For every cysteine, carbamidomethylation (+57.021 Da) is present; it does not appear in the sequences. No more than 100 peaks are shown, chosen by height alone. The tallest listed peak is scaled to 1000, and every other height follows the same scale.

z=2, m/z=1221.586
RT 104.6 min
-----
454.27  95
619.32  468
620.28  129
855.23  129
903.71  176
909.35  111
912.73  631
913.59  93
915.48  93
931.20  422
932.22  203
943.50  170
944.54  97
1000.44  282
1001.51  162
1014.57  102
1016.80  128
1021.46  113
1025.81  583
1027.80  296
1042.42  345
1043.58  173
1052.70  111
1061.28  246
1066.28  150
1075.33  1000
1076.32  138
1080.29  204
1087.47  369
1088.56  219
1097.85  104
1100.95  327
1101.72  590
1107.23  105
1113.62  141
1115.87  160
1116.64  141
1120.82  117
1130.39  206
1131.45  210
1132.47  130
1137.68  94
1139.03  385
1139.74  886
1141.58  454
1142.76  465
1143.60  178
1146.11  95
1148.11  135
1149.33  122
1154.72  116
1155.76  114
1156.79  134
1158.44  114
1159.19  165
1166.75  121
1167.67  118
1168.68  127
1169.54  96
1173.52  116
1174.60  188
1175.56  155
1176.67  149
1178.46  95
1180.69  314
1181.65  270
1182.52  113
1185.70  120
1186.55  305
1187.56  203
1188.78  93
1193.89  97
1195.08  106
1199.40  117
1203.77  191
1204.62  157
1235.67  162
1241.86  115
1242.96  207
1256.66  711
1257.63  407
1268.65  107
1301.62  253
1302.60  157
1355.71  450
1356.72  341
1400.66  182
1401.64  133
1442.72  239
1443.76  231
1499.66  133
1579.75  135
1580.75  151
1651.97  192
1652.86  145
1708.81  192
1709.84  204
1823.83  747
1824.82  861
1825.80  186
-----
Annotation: y5 = 619.32 | y8 = 1000.44 | y9 = 1087.47 | y10 = 1186.55 | y11 = 1301.62 | y12 = 1400.66 | y13 = 1499.66 | b8 = 943.50 | b9 = 1042.42 | b10 = 1141.58 | b11 = 1256.66 | b12 = 1355.71 | b13 = 1442.72 | b14 = 1579.75 | b15 = 1708.81 | b16 = 1823.83 | b16++ = 912.73 | b20++ = 1139.03 | y14-H2O = 1580.75 | a8 = 915.48 | a9 = 1014.57 | a10 = 1113.62 | y5 13C = 620.28 | b8 13C = 944.54 | y8 13C = 1001.51 | b9 13C = 1043.58 | y9 13C = 1088.56 | y10 13C = 1187.56 | b11 13C = 1257.63 | y11 13C = 1302.60 | b12 13C = 1356.72 | y12 13C = 1401.64 | b13 13C = 1443.76 | b15 13C = 1709.84 | b16 13C = 1824.82
Potential peptides: {"RTPEVTCVVVDVSHEDPEVQF": "very strong"}
Modified residues: only the fixed ones | Molecular formula: C105H164N28O37S | Intensity explained: 45% | Bonds covered: 10 of 20 | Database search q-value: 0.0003 | Neutral mass: 2441.157 Da | Cleavage: one end was not made by the enzyme | Order taken from the database: R1-V8, P17-Q20

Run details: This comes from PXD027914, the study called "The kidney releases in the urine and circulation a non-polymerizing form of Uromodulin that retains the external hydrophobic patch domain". The sample is from Homo sapiens. The sample was digested using chymotrypsin. Fragmentation by CID. Fragment masses are of low resolution, good to about 0.5 m/z.